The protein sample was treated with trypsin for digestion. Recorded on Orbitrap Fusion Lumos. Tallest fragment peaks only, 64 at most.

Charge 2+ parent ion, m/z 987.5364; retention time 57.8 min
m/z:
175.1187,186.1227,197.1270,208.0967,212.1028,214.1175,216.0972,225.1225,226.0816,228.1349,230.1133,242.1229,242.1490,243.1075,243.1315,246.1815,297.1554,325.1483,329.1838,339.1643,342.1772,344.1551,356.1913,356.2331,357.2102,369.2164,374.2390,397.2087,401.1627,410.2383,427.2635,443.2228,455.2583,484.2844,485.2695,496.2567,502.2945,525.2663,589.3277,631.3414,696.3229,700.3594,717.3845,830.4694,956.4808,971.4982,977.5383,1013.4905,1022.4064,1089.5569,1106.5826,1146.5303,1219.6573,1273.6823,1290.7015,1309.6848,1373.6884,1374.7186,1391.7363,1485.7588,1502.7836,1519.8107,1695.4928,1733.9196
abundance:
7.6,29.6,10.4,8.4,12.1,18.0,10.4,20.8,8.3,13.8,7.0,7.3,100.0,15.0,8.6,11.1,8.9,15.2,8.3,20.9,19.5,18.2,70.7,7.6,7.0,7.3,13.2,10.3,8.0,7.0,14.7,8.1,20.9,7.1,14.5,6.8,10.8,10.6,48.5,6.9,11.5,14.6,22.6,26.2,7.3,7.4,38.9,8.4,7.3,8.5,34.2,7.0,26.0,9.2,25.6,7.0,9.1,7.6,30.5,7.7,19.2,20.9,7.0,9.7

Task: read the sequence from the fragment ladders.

The precursor ion at m/z 987.5364 carries charge 2+, so its neutral mass is 1973.058 Da.

The y ions, taken from the C-terminus, build up from water plus a proton (19.018):
y2 246.1815: +227.1637 = maybe K + V; order not shown
y3 374.2390: +128.0575 = Q
y4 502.2945: +128.0555 = Q
y5 589.3277: +87.0332 = S
y6 717.3845: +128.0568 = Q
y7 830.4694: +113.0849 = L/I
y8 977.5383: +147.0689 = F
y9 1106.5826: +129.0443 = E
y10 1219.6573: +113.0747 = L/I
y11 1290.7015: +71.0442 = A
y12 1391.7363: +101.0348 = T
y13 1519.8107: +128.0744 = Q
Spacing between the final y ion and MH+: 454.25 = a stretch that the mass alone does not identify

With a proton (1.007) as the starting point, the b ladder from the N-terminus reads:
b2 242.1490: +241.1417 = maybe L/I + Q; order not shown
b3 356.1913: +114.0423 = N
b4 455.2583: +99.0670 = V

Sequence with mass gaps: <gap 241.1417>NVQTALEFLQSQQ<gap 227.1637>. I and L are not distinguished.

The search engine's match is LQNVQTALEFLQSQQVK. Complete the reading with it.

LQ accounts for the 241.1417 gap (calc. 241.143).
VK accounts for the 227.1637 gap (calc. 227.163).
Peptide mass: 1973.058 Da (calculated).

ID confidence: 99%
Peak identities: 246.1815 -> y2, 374.2390 -> y3, 502.2945 -> y4, 589.3277 -> y5, 717.3845 -> y6, 830.4694 -> y7, 977.5383 -> y8, 1106.5826 -> y9, 1219.6573 -> y10, 1290.7015 -> y11, 1391.7363 -> y12, 1519.8107 -> y13, 242.1490 -> b2, 356.1913 -> b3, 455.2583 -> b4, 357.2102 -> y3-NH3, 484.2844 -> y4-H2O, 485.2695 -> y4-NH3, 700.3594 -> y6-NH3, 1089.5569 -> y9-NH3, 1273.6823 -> y11-NH3, 1374.7186 -> y12-NH3, 1502.7836 -> y13-NH3, 225.1225 -> b2-NH3, 339.1643 -> b3-NH3, 427.2635 -> a4, 186.1227 -> int(NV-CO), 212.1028 -> int(QT-H2O), 214.1175 -> int(NV), 216.0972 -> int(QS), 228.1349 -> int(VQ), 230.1133 -> int(QT), 243.1075 -> int(QN), 243.1315 -> int(LE), 342.1772 -> int(QNV), 344.1551 -> int(QSQ), 443.2228 -> int(NVQT)